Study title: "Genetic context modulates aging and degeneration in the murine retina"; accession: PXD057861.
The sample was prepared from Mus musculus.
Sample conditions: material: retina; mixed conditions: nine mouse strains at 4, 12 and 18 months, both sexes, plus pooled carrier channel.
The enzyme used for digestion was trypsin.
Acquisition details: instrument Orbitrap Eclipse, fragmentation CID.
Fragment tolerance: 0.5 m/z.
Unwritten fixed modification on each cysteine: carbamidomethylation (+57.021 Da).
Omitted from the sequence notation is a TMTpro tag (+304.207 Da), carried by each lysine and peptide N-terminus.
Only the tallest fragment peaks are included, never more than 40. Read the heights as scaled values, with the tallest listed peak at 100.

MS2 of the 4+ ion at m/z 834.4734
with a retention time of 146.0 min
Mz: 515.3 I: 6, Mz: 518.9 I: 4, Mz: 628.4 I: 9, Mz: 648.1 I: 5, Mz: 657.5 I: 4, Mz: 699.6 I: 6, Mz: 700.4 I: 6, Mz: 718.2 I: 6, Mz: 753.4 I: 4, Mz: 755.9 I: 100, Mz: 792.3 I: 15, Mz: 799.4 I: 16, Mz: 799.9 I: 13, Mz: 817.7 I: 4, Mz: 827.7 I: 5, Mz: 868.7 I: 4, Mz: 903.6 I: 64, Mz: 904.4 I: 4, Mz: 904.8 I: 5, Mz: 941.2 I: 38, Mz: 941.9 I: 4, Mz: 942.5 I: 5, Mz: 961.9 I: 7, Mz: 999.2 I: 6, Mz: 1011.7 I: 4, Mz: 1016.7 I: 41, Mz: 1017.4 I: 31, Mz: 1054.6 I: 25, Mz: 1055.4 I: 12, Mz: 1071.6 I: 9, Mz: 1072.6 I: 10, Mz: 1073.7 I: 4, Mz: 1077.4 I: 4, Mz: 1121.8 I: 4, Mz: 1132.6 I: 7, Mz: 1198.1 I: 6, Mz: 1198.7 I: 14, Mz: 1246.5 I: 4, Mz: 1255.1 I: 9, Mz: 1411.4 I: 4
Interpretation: AEKPLFSSNPELDNLMIQAIQVLR (confidence 90%)
Mods: only the fixed ones; Calculated monoisotopic mass: 3333.8616 Da; Intensity explained: 19%; Order taken from the database: A1-F6, S7-N9, P10-L15, Q18-A19, Q21-R24
Ion assignments: 515.3 -> y4, 628.4 -> y5, 1071.6 -> y9, 648.1 -> b6^2+, 792.3 -> b9^2+, 1132.6 -> b15^2+, 1198.1 -> b16^2+, 1255.1 -> b17^2+, 1054.6 -> y9-17, 1055.4 -> y9-17 iso1